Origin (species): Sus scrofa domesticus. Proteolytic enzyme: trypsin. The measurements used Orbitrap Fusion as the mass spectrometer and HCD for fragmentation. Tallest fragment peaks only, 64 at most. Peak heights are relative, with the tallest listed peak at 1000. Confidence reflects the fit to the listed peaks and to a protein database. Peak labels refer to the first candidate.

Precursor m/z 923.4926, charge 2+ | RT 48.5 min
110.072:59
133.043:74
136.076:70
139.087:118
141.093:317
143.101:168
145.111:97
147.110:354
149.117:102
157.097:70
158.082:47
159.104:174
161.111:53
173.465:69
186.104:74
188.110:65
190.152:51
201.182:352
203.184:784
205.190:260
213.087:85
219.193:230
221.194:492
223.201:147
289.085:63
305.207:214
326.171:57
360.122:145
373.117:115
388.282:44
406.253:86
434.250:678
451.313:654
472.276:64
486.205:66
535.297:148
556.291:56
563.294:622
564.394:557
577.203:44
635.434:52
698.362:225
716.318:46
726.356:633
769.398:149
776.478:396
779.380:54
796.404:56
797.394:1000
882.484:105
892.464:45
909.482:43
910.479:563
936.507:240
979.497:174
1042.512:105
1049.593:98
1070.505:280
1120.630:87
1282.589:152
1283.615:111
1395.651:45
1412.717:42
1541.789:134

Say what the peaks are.
451.313 = y1, 564.394 = y2, 776.478 = y4, 936.507 = y5, 1049.593 = y6, 1120.630 = y7, 1412.717 = y9, 434.250 = b1, 563.294 = b2, 726.356 = b3, 797.394 = b4, 910.479 = b5, 1070.505 = b6, 1282.589 = b8, 1395.651 = b9, 779.380 = b4-H2O, 892.464 = b5-H2O, 406.253 = a1, 535.297 = a2, 698.362 = a3, 769.398 = a4, 882.484 = a5, 1042.512 = a6, 213.087 = internal-PD, 326.171 = internal-PDL, 373.117 = internal-C[+57.0215]PD, 133.043 = imm. C(cam), 136.076 = imm. Y

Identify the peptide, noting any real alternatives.
[+304.2054]-EEYAIC[+57.0215]PDLK[+304.2054] [0.99]